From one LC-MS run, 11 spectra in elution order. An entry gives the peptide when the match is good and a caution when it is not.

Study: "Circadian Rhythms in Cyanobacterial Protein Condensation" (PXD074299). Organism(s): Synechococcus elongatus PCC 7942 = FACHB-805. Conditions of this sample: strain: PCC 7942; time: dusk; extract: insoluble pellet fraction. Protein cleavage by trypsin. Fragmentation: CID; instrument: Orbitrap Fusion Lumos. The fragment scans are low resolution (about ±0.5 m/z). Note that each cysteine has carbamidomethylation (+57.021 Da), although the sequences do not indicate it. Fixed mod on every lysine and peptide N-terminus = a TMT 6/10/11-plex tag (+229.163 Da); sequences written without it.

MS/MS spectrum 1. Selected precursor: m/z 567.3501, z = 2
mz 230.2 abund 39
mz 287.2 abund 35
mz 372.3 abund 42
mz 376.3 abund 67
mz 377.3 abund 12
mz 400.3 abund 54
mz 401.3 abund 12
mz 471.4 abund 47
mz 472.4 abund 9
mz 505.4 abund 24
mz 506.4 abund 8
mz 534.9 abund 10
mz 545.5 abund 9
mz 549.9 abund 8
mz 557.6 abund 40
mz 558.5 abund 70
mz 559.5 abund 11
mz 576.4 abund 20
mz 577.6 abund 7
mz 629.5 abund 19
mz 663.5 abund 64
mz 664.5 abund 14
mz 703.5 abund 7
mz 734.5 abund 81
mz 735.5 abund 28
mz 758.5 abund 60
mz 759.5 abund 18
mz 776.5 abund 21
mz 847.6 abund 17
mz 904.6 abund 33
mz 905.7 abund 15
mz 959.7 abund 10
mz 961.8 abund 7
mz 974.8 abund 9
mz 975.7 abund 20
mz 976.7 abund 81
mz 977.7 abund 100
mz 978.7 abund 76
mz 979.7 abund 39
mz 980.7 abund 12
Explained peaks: y1+ +K = 376.3 | y2+ +E = 505.4 | y3+ +A = 576.4 | y4+ +S = 663.5 | y5+ +A = 734.5 | y6+ +I = 847.6 | b1+ +G = 287.2 | b2+ +I = 400.3 | b3+ +A = 471.4 | b5+ +SA = 629.5 | b6+ +E = 758.5 | a2+ = 372.3 | y1+ M+1 = 377.3 | b2+ M+1 = 401.3 | b3+ M+1 = 472.4 | y2+ M+1 = 506.4 | y3+ M+1 = 577.6 | y4+ M+1 = 664.5 | y5+ M+1 = 735.5 | b6+ M+1 = 759.5
ID: GIASAEK (very strong)
Mods: only the fixed ones | Monoisotopic mass: 1132.6858 Da | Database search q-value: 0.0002 | Precursor neutral mass: 1132.686 Da

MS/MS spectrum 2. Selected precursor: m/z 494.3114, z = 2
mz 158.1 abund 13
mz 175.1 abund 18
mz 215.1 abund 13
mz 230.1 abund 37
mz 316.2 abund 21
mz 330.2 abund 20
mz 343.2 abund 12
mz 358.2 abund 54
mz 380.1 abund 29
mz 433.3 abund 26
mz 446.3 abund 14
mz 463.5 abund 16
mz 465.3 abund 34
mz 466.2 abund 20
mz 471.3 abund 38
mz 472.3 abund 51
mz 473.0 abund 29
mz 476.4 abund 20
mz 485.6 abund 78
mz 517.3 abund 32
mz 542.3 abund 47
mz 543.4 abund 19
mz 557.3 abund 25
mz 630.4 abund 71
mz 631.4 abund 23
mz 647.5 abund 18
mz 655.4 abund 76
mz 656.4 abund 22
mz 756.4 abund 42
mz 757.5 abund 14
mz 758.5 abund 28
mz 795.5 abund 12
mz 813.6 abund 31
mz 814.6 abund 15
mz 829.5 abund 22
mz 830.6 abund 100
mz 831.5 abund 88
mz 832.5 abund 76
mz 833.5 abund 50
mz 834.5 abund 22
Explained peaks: y1+ +R = 175.1 | y4+ +LTG = 446.3 | y5+ +A = 517.3 | y6+ +L = 630.4 | b1+ +Q = 358.2 | b2+ +L = 471.3 | b3+ +A = 542.3 | b4+ +L = 655.4 | b5+ +T = 756.4 | b6+ +G = 813.6 | y1-NH3+ = 158.1 | y2-NH3+ = 215.1 | b6-H2O+ = 795.5 | a1+ = 330.2 | y3-NH3+ or y6++ = 316.2 | parent-H2O++ = 485.6 | b3+ M+1 = 543.4 | y6+ M+1 = 631.4 | b4+ M+1 = 656.4 | b5+ M+1 = 757.5 | b6+ M+1 = 814.6
ID: QLALTGR (very strong)
Mods: only the fixed ones | Monoisotopic mass: 986.6076 Da | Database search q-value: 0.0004 | Precursor neutral mass: 986.608 Da

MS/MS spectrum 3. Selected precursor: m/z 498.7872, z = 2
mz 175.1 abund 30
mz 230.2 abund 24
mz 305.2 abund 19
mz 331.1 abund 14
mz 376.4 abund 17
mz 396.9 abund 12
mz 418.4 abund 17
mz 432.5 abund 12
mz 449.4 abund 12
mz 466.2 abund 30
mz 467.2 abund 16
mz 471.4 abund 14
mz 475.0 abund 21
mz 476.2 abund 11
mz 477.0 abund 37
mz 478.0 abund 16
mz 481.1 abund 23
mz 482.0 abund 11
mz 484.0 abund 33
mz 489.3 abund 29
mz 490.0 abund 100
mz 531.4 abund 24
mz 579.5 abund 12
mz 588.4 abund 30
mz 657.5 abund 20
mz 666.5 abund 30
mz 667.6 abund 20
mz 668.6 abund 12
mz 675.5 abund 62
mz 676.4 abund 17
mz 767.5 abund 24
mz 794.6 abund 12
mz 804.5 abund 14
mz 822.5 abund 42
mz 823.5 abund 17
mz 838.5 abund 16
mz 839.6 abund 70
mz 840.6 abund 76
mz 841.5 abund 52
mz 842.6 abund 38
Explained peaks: y1+ +R = 175.1 | y4+ +GSF = 466.2 | y5+ +I = 579.5 | y6+ +S = 666.5 | b2+ +TS = 418.4 | b3+ +I = 531.4 | b4+ +G = 588.4 | b5+ +S = 675.5 | b6+ +F = 822.5 | y2-NH3+ = 305.2 | b5-H2O+ = 657.5 | b6-H2O+ = 804.5 | a6+ = 794.6 | parent-H2O++ = 490.0 | b5+ M+1 = 676.4 | b6+ M+1 = 823.5
ID: TSIGSFR (very strong)
Mods: only the fixed ones | Monoisotopic mass: 995.5603 Da | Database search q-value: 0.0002 | Precursor neutral mass: 995.560 Da

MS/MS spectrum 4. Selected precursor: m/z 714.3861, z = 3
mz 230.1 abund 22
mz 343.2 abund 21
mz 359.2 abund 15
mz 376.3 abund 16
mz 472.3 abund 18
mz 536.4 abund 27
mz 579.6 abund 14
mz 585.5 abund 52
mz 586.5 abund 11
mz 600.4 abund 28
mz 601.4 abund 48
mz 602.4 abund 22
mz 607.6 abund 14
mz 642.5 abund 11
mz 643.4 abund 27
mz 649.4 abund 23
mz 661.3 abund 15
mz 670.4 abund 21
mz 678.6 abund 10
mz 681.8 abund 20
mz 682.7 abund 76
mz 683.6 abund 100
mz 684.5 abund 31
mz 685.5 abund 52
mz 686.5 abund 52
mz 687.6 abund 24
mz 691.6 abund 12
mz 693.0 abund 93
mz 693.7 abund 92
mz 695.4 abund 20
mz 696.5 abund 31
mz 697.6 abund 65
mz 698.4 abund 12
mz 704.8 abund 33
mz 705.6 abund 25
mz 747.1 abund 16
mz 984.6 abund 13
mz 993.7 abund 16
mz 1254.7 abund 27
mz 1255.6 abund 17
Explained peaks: y1+ +K = 376.3 | y2+ +C = 536.4 | y3+ +I = 649.4 | y7++ = 579.6 | y14+++ = 600.4 | b1+ +I = 343.2 | b8+ = 984.6 | b11++ +PNC = 678.6 | b12++ +H = 747.1 | y1-NH3+ = 359.2
ID: IVGPAM(+15.99)IGPNCHICK (strong)
Mods: oxidation on M6 | Monoisotopic mass: 2140.1361 Da | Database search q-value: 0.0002 | Precursor neutral mass: 2140.136 Da

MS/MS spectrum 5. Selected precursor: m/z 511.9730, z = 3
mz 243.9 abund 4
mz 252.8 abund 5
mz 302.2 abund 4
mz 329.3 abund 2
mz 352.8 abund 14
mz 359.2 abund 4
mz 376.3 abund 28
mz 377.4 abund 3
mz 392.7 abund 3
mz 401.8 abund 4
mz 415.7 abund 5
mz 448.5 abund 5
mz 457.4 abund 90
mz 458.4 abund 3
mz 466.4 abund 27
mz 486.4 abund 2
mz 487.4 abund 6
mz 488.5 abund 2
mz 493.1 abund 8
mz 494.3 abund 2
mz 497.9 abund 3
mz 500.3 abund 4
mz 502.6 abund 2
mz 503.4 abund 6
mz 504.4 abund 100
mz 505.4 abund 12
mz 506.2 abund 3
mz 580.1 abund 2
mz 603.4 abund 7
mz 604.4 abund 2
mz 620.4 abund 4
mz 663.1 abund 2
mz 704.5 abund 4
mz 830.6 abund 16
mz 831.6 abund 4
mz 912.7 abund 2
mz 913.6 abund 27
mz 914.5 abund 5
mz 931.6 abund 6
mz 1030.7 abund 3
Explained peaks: y1+ +K = 376.3 | y2+ +Q = 504.4 | y2++ = 252.8 | y3+ +V = 603.4 | y3++ = 302.2 | y4+ +T = 704.5 | y4++ = 352.8 | b4+ = 620.4 | b6+ +PI = 830.6 | b6++ = 415.7 | b7+ +T = 931.6 | b7++ = 466.4 | b8+ +V = 1030.7 | y2-NH3+ = 487.4 | b7-H2O+ = 913.6 | b7-H2O++ = 457.4 | y2-NH3+ M+1 = 488.5 | y2+ M+1 = 505.4 | y3+ M+1 = 604.4 | b6+ M+1 = 831.6
ID: FADGPITVQK (very strong)
Mods: only the fixed ones | Monoisotopic mass: 1532.8968 Da | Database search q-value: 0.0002 | Precursor neutral mass: 1532.897 Da

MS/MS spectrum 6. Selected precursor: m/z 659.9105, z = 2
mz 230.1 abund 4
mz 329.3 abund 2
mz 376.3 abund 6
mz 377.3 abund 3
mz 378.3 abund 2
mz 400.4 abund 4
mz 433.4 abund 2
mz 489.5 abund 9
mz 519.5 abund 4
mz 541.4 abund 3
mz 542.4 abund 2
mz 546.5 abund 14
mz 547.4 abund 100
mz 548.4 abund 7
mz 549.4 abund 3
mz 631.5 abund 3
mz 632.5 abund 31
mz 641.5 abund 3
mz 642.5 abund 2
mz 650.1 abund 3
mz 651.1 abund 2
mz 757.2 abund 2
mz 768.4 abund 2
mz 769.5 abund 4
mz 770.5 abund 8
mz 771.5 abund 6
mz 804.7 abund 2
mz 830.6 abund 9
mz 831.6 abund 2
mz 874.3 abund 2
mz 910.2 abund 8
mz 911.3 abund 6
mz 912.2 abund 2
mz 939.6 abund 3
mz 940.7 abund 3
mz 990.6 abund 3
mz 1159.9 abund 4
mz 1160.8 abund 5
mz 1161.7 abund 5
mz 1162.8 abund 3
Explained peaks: y1+ +K = 376.3 | y2+ +L = 489.5 | y5+ +SID = 804.7 | y6+ +W = 990.6 | b1+ +V = 329.3 | b5+ = 830.6 | b5+ M+1 = 831.6
ID: VWSIDLK (strong)
Mods: only the fixed ones | Monoisotopic mass: 1317.8062 Da | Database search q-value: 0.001 | Precursor neutral mass: 1317.806 Da

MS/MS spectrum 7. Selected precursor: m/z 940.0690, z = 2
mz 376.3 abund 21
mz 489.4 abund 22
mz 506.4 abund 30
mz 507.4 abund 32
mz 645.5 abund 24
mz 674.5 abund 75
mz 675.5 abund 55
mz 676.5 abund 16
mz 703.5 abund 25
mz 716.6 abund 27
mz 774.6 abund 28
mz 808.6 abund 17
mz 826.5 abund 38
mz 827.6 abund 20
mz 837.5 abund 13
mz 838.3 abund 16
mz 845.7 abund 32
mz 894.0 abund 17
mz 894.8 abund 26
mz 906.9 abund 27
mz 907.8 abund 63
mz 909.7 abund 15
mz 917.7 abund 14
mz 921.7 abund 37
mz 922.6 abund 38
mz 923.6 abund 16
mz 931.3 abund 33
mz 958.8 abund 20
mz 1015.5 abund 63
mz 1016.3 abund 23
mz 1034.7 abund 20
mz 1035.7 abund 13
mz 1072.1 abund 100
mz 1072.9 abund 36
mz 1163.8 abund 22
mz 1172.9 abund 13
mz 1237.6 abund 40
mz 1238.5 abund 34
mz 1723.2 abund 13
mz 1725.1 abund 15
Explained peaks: y1+ +K = 376.3 | y2+ +L = 489.4 | y4+ +GV = 645.5 | y5+ +A = 716.6 | y6+ +E = 845.7 | y7+ +I = 958.8 | y9+ +TL = 1172.9 | b5+ = 808.6 | b6+ +L = 921.7 | b7+ +I = 1034.7 | b8+ +E = 1163.8 | parent-H2O++ = 931.3 | b7+ M+1 = 1035.7
ID: TQTFTLIEAGVLK (very strong)
Mods: only the fixed ones | Monoisotopic mass: 1878.1232 Da | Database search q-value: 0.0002 | Precursor neutral mass: 1878.123 Da

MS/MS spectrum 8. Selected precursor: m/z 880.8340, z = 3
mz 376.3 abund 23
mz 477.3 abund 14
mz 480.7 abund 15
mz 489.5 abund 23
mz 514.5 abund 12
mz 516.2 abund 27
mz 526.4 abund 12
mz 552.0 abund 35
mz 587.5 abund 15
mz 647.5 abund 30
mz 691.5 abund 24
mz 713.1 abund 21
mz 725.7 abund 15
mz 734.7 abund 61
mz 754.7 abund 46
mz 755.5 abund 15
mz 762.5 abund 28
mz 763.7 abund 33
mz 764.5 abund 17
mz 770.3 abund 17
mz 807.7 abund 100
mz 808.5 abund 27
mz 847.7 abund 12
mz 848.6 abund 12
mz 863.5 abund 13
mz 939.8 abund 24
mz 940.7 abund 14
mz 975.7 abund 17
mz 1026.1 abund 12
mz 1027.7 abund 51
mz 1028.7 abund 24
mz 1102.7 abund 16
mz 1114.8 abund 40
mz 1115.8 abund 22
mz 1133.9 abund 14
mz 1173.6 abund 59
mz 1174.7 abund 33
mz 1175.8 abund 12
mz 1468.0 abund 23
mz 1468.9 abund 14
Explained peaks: y1+ +K = 376.3 | y2+ +L = 489.5 | y7+ = 1027.7 | y7++ = 514.5 | y12+ = 1468.0 | y12++ = 734.7 | y13++ +A = 770.3 | b8+ = 1102.7 | b8++ = 552.0 | b9+ +A = 1173.6 | b9++ = 587.5 | b14++ = 807.7 | y12-H2O++ = 725.7 | a3+ = 691.5 | y7+ M+1 = 1028.7 | b9+ M+1 = 1174.7 | y12+ M+1 = 1468.9
ID: YYYIGAAAAPTGNAPLQSLLK (strong)
Mods: only the fixed ones | Monoisotopic mass: 2639.4729 Da | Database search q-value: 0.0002 | Precursor neutral mass: 2639.480 Da

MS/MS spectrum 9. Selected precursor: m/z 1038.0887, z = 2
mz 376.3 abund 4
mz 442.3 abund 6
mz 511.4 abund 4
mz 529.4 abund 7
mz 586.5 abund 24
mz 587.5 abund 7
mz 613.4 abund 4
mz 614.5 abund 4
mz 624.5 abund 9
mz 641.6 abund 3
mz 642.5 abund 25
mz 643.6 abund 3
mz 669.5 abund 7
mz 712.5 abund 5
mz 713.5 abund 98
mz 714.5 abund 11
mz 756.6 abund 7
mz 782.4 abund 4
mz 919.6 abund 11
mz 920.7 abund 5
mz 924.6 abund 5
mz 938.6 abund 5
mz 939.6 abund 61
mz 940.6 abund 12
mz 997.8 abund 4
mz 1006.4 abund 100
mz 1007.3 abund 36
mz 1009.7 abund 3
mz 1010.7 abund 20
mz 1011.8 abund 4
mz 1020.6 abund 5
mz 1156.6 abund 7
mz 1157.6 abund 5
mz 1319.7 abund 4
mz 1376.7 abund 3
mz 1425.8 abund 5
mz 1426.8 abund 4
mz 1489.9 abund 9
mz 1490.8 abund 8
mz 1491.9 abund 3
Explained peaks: y1+ +K = 376.3 | y3+ +PL = 586.5 | y5+ +GL = 756.6 | y6+ +Y = 919.6 | b3+ +FYE = 669.5 | b4+ +I = 782.4 | b7+ +M(+15.99)QV = 1156.6 | b8+ +Y = 1319.7 | b9+ +G = 1376.7 | b10+ +L = 1489.9 | y3+ M+1 = 587.5 | y6+ M+1 = 920.7 | b7+ M+1 = 1157.6 | b10+ M+1 = 1490.8
ID: FYEIM(+15.99)QVYGLPLK (strong)
Mods: oxidation on M5 | Monoisotopic mass: 2074.1579 Da | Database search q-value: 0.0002 | Precursor neutral mass: 2074.163 Da

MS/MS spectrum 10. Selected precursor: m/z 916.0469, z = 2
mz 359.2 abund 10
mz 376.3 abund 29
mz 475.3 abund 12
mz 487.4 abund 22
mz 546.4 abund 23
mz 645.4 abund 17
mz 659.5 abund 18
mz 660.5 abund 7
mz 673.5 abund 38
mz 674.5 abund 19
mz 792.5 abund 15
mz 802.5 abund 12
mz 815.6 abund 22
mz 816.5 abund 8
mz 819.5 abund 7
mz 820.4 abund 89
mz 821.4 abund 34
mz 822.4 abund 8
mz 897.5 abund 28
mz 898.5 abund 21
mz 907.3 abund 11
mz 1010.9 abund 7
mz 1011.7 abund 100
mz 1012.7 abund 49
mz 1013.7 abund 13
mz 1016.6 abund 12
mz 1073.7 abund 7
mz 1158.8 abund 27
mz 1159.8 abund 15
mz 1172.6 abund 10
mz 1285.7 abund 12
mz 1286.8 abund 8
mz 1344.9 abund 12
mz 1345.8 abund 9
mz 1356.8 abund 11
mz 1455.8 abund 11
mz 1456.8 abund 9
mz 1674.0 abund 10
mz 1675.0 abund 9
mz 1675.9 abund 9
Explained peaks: y1+ +K = 376.3 | y2+ +V = 475.3 | y3+ +A = 546.4 | y4+ +I = 659.5 | y6+ +GV = 815.6 | y8+ +PV = 1011.7 | y9+ +F = 1158.8 | y10+ +W = 1344.9 | b1+ +E = 359.2 | b2+ +Q = 487.4 | b3+ +W = 673.5 | b4+ +F = 820.4 | b6+ +PV = 1016.6 | b7+ +G = 1073.7 | b8+ +V = 1172.6 | b9+ +I = 1285.7 | b10+ +A = 1356.8 | b11+ +V = 1455.8 | y7-NH3+ = 897.5 | b4-H2O+ = 802.5 | a3+ = 645.4 | a4+ = 792.5 | parent-H2O++ = 907.3 | y4+ M+1 = 660.5 | b3+ M+1 = 674.5 | y6+ M+1 = 816.5 | b4+ M+1 = 821.4 | y8+ M+1 = 1012.7 | y9+ M+1 = 1159.8 | b9+ M+1 = 1286.8 | y10+ M+1 = 1345.8 | b11+ M+1 = 1456.8
ID: EQWFPVGVIAVK (very strong)
Mods: only the fixed ones | Monoisotopic mass: 1830.0809 Da | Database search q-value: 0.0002 | Precursor neutral mass: 1830.079 Da

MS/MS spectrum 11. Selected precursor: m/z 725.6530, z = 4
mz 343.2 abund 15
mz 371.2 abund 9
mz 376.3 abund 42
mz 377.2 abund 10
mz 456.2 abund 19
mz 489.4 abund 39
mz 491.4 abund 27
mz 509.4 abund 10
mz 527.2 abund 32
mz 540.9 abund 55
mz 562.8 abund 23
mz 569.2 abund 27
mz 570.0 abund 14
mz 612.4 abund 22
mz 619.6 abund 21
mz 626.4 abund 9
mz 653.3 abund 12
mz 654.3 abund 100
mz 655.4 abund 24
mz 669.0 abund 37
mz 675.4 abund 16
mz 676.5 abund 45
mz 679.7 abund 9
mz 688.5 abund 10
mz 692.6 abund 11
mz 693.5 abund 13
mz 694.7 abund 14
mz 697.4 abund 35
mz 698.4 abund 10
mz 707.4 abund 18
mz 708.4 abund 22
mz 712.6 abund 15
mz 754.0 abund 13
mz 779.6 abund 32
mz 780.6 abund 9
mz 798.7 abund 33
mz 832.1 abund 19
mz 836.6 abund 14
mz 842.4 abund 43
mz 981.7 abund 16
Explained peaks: y1+ +K = 376.3 | y2+ +L = 489.4 | y3+ +W = 675.4 | y9++ = 688.5 | y12++ +VST = 832.1 | b11++ = 669.0 | b12++ +S = 712.6 | b13-H2O++ = 754.0 | y1+ M+1 = 377.2
ID: AQCPQPAAAIVSTNPQFITWLK (weak)
Precursor neutral mass: 2898.583 Da